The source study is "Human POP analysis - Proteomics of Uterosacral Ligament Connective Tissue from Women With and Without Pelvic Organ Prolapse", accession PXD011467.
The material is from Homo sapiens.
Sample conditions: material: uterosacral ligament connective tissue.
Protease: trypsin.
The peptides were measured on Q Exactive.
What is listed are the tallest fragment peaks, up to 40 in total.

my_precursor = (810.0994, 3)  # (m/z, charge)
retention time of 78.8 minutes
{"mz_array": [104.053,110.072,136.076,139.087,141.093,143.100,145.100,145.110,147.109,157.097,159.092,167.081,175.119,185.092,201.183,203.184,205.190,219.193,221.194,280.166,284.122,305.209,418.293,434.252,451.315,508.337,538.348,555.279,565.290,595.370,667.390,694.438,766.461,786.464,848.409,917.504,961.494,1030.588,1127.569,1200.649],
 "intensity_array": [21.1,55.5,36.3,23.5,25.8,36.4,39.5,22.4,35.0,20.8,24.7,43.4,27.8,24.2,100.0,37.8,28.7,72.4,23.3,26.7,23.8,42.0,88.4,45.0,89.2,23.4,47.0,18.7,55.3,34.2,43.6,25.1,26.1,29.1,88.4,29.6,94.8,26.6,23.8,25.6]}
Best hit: [+304.2054]-EMPADLPSLAADFVESK[+304.2054] (near certain, 99%)
Modifications: an iTRAQ 8-plex tag on the N-terminus and an iTRAQ 8-plex tag on K17
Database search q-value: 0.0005
Protein match: Albumin (ALB, P02768)
Protein positions: 321-337
Stretches of unproven order: P3-D5, P7-F13
Identified fragments:
961.494	b6
451.315	y1
848.409	b5
565.290	b2
538.348	y2
434.252	b1
667.390	y3
305.209	cleaved tag
766.461	y4
284.122	internal-PAD
1127.569	b8-H2O
104.053	imm(M)
555.279	internal-PSLAAD